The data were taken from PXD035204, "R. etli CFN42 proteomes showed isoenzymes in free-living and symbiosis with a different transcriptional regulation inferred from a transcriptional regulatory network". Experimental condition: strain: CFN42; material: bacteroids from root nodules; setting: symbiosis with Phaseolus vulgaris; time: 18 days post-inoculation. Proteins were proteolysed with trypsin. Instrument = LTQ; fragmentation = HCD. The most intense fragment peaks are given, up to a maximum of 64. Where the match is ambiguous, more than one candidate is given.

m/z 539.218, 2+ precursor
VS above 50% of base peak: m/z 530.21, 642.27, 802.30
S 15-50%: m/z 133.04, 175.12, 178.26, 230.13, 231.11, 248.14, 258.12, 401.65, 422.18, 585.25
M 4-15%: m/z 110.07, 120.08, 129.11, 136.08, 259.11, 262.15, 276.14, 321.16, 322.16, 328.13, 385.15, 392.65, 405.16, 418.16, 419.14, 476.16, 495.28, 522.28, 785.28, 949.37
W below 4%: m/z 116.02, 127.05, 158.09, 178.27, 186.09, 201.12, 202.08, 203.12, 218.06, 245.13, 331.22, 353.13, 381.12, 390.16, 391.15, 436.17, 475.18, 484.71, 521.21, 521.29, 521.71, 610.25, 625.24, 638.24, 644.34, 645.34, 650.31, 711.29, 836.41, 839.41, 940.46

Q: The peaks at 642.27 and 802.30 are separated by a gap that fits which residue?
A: That is a gap of 160.03, so it matches cysteine (C) with carbamidomethylation (residue mass 160.03).

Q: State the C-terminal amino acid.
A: That is arginine (R).

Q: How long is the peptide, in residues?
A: The peptide has 8 residues.

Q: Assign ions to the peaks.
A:
m/z 175.12: y1
m/z 262.15: y2
m/z 422.18: y3
m/z 585.25: y4
m/z 642.27: y5
m/z 802.30: y6
m/z 401.65: y6++
m/z 949.37: y7
m/z 276.14: b2
m/z 436.17: b3
m/z 158.09: y1-NH3
m/z 245.13: y2-NH3
m/z 405.16: y3-NH3
m/z 625.24: y5-NH3
m/z 785.28: y6-NH3
m/z 392.65: y6-H2O++
m/z 258.12: b2-H2O
m/z 259.11: b2-NH3
m/z 418.16: b3-H2O
m/z 419.14: b3-NH3
m/z 476.16: b4-NH3
m/z 638.24: b5-H2O
m/z 248.14: a2
m/z 530.21: precursor-H2O++
m/z 218.06: int C[+57.0215]G
m/z 381.12: int C[+57.0215]GY
m/z 120.08: immonium F
m/z 133.04: immonium C(cam)
m/z 136.08: immonium Y

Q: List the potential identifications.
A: QFC[+57.0215]GYC[+57.0215]SR
Match probability: 99%

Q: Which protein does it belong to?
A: Glutaredoxin (grxC, Q2K3S5), residues 30 to 37.